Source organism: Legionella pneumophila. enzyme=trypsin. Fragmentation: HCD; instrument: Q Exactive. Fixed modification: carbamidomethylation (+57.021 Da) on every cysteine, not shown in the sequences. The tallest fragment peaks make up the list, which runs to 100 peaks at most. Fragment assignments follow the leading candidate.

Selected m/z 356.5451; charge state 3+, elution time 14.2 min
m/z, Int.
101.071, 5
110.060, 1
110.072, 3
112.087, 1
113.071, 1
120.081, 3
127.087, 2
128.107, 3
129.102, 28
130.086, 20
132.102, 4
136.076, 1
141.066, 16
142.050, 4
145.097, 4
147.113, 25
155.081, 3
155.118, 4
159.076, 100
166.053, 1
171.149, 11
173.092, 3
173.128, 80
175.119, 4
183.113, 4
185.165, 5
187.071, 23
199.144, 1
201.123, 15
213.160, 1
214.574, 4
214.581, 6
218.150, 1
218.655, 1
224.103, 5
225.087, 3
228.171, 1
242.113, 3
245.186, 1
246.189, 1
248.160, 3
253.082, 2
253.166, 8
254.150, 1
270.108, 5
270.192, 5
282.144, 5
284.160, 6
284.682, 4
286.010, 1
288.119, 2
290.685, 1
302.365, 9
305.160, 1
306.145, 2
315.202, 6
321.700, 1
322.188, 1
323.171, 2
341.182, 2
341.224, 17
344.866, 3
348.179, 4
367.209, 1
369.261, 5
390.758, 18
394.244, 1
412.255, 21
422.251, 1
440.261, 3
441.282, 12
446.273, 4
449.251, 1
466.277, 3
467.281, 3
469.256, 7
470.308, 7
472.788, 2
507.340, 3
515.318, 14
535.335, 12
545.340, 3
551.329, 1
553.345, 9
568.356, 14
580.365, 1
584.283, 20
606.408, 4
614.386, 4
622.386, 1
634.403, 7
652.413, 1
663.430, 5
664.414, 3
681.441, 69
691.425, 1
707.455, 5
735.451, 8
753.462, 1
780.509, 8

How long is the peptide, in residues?
Length: 10 residues.

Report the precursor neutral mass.
1066.613 Da, which is the difference m/z − 1.00728 multiplied by 3.

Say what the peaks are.
112.087 = imm(R-NH3), 129.102 = y1-H2O, 130.086 = y1-NH3, 145.097 = internal AT-CO, 147.113 = y1, 155.081 = internal AT-H2O, 159.076 = a2, 173.092 = internal AT, 185.165 = internal VL-CO, 187.071 = b2, 201.123 = y2-NH3, 213.160 = internal VL, 218.150 = y2, 270.108 = b3-H2O, 270.192 = internal LR, 284.682 = y5 2+, 288.119 = b3, 315.202 = y3, 341.224 = y6 2+, 369.261 = internal VLR, 390.758 = y7 2+, 394.244 = y4-H2O, 412.255 = y4, 422.251 = internal RPPA, 441.282 = y8 2+, 470.308 = internal TVLR, 551.329 = y5-NH3, 568.356 = y5, 664.414 = y6-NH3, 681.441 = y6, 780.509 = y7

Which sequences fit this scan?
1. DATVLRPPAK - secure

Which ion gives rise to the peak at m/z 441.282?
Identity of m/z 441.282: y8 2+ - the last 8 residues (TVLRPPAK), charge 2+.

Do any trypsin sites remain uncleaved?
No.

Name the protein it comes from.
VacJ family lipoprotein (C3928_09275, A0A2S6EYI8), residues 45 to 54 (shared; other genes: 3).

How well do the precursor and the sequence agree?
Expected m/z 356.5451; deviation 0.0 ppm.